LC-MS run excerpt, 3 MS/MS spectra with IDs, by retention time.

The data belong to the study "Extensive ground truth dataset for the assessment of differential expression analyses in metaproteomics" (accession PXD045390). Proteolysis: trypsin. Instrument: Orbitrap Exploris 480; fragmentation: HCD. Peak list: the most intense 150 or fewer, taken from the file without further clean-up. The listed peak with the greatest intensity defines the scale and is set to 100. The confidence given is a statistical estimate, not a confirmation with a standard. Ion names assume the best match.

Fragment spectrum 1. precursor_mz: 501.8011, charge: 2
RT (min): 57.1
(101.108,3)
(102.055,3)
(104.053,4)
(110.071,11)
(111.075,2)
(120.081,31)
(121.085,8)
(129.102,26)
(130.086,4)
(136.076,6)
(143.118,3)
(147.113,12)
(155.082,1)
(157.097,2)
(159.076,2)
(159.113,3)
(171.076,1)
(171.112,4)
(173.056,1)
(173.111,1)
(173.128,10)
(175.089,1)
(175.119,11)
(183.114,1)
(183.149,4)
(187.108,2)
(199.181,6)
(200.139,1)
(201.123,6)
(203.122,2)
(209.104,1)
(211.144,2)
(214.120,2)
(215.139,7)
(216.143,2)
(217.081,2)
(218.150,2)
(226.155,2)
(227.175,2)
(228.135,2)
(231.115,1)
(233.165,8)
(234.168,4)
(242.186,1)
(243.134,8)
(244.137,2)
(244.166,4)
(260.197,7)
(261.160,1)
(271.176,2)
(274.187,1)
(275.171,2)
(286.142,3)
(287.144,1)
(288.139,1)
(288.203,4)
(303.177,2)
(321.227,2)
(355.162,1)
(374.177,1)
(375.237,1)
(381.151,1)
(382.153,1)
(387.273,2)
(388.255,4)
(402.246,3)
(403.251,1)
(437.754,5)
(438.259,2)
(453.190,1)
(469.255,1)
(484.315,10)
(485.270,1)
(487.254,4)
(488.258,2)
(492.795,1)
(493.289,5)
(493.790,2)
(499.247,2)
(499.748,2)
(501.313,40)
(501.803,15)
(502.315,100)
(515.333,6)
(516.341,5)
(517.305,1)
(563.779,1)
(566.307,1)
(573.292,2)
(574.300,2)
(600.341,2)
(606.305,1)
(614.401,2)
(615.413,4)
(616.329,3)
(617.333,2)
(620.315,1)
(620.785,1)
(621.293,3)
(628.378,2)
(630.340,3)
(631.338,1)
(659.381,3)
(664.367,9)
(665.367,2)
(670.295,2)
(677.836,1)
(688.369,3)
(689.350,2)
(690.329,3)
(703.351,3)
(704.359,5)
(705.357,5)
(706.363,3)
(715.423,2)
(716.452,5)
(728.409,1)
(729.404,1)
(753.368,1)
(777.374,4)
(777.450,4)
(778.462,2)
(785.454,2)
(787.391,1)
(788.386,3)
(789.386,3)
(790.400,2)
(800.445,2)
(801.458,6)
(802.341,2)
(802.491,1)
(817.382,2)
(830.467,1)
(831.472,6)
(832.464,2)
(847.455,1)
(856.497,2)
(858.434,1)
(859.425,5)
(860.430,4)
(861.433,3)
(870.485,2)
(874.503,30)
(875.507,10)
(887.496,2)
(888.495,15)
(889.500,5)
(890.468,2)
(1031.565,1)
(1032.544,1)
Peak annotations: 147.113 y1, 218.150 y2, 275.171 y3, 388.255 y4, 664.367 y6, 777.450 y7, 874.503 y8, 437.754 y8^2+, 226.155 b2, 785.454 b7, 856.497 b8, 129.102 y1-18, 130.086 y1-17, 200.139 y2-18, 201.123 y2-17, 321.227 b3-18, 101.108 a1, 492.795 p-18^2+, 493.289 p-17^2+, 501.803 p^2+, 487.254 int(PIFE), 600.341 int(PIFEI), 102.055 imm. E, 120.081 imm. F, 121.085 imm. F iso1, 438.259 y8^2+ iso1, 488.258 int(PIFE) iso1, 493.790 p-17^2+ iso1, 665.367 y6 iso1, 875.507 y8 iso1
Call: KPIFEIGAK - 0.99
PTMs: none
Elemental formula: C48H79N11O12
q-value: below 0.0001
Likely co-fragmented peptide: IGDTVIVQR/2 at m/z 500.79, with 171.112 b2, 175.119 y1, 286.142 b3, 303.177 y2, 402.246 y3, 515.333 y4, 614.401 y5, 830.467 y7, 887.496 y8

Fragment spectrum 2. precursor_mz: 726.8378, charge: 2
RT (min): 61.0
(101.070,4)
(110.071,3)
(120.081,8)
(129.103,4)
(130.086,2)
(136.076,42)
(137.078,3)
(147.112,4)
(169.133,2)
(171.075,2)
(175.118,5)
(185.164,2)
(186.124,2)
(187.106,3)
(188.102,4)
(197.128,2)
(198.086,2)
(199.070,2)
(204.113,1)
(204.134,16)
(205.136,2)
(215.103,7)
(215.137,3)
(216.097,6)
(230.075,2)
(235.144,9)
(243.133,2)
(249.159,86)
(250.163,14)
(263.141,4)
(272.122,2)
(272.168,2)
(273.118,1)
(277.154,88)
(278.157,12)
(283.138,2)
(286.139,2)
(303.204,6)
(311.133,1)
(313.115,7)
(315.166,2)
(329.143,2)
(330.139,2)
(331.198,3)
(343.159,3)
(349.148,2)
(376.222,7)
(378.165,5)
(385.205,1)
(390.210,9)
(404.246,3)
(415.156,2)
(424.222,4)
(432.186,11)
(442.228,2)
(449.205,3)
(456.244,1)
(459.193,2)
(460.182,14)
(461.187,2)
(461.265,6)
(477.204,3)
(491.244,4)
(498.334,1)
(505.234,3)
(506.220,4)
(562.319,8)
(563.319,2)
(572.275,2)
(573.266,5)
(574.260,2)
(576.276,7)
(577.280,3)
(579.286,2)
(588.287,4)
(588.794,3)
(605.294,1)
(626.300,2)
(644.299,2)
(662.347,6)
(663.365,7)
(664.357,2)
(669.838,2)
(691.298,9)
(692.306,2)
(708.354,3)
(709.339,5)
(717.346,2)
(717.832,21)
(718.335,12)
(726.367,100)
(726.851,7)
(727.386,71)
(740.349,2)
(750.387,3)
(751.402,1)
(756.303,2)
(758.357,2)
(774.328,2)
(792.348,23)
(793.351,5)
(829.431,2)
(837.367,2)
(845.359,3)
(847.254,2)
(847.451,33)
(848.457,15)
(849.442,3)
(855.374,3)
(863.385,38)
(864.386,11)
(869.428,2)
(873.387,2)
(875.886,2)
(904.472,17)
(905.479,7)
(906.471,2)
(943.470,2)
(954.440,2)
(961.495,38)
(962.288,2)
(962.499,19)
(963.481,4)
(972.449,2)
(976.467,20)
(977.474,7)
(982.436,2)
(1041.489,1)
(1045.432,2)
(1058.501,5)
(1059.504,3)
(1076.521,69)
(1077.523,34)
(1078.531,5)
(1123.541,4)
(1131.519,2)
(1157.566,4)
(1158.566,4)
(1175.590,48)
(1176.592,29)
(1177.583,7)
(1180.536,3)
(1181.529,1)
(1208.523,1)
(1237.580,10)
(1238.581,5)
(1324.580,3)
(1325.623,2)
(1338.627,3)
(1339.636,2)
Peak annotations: 175.118 y1, 390.210 y4, 505.234 y5, 576.276 y6, 691.298 y7, 792.348 y8, 863.385 y9, 976.467 y10, 1123.541 y11, 1237.580 y13, 216.097 b2, 273.118 b3, 330.139 b4, 477.204 b5, 774.328 y8-18, 845.359 y9-18, 198.086 b2-18, 199.070 b2-17, 313.115 b4-17, 459.193 b5-18, 460.182 b5-17, 572.275 b6-18, 573.266 b6-17, 644.299 b7-17, 101.070 a1, 188.102 a2, 717.832 p-18^2+, 349.148 int(SGGF), 120.081 imm. F, 461.187 b5-17 iso1, 577.280 y6 iso1, 692.306 y7 iso1, 718.335 p-18^2+ iso1, 793.351 y8 iso1, 864.386 y9 iso1, 977.474 y10 iso1, 1238.581 y13 iso1
Call: QSGGFLATDADAGSR - 0.99
PTMs: none
Elemental formula: C59H93N19O24
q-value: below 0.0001
Likely co-fragmented peptide: LYVDGGPSTTGTVGK/2 at m/z 726.37, with 147.112 y1, 204.134 y2, 277.154 b2, 303.204 y3, 376.222 b3, 404.246 y4, 562.319 y6, 605.294 b6, 663.365 y7, 847.451 y9, 904.472 y10, 961.495 y11, 1076.521 y12, 1175.590 y13

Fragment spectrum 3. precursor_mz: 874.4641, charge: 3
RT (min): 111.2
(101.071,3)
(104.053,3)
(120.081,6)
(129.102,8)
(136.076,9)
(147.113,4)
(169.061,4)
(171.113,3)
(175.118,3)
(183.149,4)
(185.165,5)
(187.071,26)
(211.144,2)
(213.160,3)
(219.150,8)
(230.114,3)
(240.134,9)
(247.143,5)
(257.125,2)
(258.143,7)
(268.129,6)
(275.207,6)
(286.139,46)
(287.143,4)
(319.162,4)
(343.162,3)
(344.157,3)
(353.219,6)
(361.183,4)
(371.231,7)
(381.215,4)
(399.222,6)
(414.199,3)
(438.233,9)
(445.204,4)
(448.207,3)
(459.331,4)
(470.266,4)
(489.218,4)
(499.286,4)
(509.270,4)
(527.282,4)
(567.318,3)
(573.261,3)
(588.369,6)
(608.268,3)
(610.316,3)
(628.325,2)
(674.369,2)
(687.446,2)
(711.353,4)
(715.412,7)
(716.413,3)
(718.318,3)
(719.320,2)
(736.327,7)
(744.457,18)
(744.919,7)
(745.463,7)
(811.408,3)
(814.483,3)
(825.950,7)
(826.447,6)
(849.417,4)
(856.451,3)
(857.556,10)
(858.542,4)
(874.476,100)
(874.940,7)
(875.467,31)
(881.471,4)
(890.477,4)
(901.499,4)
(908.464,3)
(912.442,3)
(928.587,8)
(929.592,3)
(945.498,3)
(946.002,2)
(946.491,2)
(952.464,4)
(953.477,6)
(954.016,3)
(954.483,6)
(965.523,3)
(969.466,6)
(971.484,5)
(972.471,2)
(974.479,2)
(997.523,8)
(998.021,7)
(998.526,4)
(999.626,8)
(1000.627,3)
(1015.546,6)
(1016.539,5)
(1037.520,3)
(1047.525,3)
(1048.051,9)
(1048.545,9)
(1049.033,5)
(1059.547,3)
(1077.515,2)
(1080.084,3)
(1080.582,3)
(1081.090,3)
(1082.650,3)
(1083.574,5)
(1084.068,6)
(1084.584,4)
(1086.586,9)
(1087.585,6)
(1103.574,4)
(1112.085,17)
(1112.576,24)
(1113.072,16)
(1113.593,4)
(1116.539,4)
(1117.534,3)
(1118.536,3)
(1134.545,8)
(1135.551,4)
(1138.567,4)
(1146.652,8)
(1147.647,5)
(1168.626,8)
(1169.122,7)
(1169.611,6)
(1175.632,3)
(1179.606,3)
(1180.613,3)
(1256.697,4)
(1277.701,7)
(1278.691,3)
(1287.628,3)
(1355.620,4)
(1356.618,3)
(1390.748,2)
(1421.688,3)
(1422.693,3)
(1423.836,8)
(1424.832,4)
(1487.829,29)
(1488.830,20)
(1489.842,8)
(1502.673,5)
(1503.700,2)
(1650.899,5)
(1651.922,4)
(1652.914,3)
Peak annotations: 147.113 y1, 275.207 y2, 459.331 y4, 588.369 y5, 687.446 y6, 744.457 y7, 857.556 y8, 928.587 y9, 999.626 y10, 1146.652 y11, 1277.701 y12, 1487.829 y14, 1650.899 y15, 825.950 y15^2+, 954.016 y17^2+, 997.523 y18^2+, 1048.051 y19^2+, 1083.574 y20^2+, 1112.085 y21^2+, 1168.626 y22^2+, 187.071 b2, 286.139 b3, 399.222 b4, 527.282 b6, 628.325 b7, 971.484 b10, 1134.545 b11, 129.102 y1-18, 1082.650 y11-64, 1423.836 y14-64, 881.471 y16-17^2+, 945.498 y17-17^2+, 965.523 y18-64^2+, 1080.084 y21-64^2+, 1103.574 y21-17^2+, 169.061 b2-18, 268.129 b3-18, 381.215 b4-18, 438.233 b5-18, 509.270 b6-18, 610.316 b7-18, 953.477 b10-18, 1116.539 b11-18, 258.143 a3, 371.231 a4, 499.286 a6, 171.113 int(IG), 183.149 int(PL-28), 185.165 int(VI-28), 211.144 int(PL), 213.160 int(VI), 230.114 int(GAT), 257.125 int(QQ), 344.157 int(SQQ), 445.204 int(TSQQ), 489.218 int(PLMM[+15.9949]), 101.071 imm. Q, 104.053 imm. M, 136.076 imm. Y, 287.143 b3 iso1, 745.463 y7 iso1, 826.447 y15^2+ iso1, 929.592 y9 iso1, 946.002 y17-17^2+ iso1, 954.483 b10-18 iso1, 998.021 y18^2+ iso1, 998.526 y18^2+ iso2, 1000.627 y10 iso1, 1048.545 y19^2+ iso1, 1080.582 y21-64^2+ iso1, 1081.090 y21-64^2+ iso2, 1084.068 y20^2+ iso1, 1112.576 y21^2+ iso1, 1113.072 y21^2+ iso2, 1117.534 b11-18 iso1, 1118.536 b11-18 iso2, 1135.551 b11 iso1, 1147.647 y11 iso1, 1169.122 y22^2+ iso1, 1424.832 y14-64 iso1, 1488.830 y14 iso1, 1489.842 y14 iso2
Call: EGVIGATSQQYPLMM[+15.9949]AALGVEAIKK - 0.95
PTMs: oxidation on M15
Elemental formula: C115H193N29O36S2
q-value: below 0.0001